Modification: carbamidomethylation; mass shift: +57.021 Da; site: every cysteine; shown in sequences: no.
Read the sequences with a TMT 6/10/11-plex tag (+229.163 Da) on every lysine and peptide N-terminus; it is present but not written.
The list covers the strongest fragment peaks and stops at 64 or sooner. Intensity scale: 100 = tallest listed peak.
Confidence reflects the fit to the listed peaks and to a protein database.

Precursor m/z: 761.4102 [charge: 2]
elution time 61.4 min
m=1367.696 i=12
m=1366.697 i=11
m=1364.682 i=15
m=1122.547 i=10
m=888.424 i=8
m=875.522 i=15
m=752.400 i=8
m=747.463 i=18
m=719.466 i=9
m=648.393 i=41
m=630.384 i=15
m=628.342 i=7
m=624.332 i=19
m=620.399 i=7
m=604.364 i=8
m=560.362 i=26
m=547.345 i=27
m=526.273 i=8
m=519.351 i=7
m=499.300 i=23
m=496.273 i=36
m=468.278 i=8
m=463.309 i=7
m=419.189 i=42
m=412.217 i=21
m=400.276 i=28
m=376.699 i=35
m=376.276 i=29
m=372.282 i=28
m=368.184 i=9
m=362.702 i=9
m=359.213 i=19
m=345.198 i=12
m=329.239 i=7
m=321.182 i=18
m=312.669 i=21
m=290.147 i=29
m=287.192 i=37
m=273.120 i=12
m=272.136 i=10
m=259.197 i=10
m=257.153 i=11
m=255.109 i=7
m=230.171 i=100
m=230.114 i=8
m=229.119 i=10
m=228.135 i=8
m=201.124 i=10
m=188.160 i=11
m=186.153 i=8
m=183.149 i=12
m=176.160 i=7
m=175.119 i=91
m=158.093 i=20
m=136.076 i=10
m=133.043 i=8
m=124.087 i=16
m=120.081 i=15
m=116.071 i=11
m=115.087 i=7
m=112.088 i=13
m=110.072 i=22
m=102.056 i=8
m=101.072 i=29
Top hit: GIFTVQIDEDR
Chance of being right: 99%
Calculated mass: 1520.8038 Da | Mass error: +1.4 ppm | Share of listed intensity explained: 54% | Protein match: Laminin subunit alpha-2 (Lama2, Q60675) | Residues: 2629-2639
Fragment matches:
- 230.17: tag ion
- 175.12: y1
- 419.19: y3
- 648.39: b4
- 287.19: b1
- 290.15: y2
- 101.07: Imm-Q
- 400.28: b2
- 372.28: a2
- 547.35: b3
- 158.09: y1-NH3
- 747.46: b5
- 875.52: b6
- 630.38: b4-H2O
- 120.08: Imm-F
- 112.09: Imm-R-NH3
- 273.12: y2-NH3
- 1122.55: y9
- 272.14: y2-H2O
- 259.20: a1
- 719.47: a5
- 102.06: Imm-E
- 752.40: precursor-H2O^2
- 519.35: a3
- 620.40: a4

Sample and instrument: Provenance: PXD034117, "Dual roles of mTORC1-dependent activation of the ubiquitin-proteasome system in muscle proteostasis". This one is from Mus musculus. Sample details: material: skeletal muscle. Protease: trypsin. Instrument for these spectra: Q Exactive HF.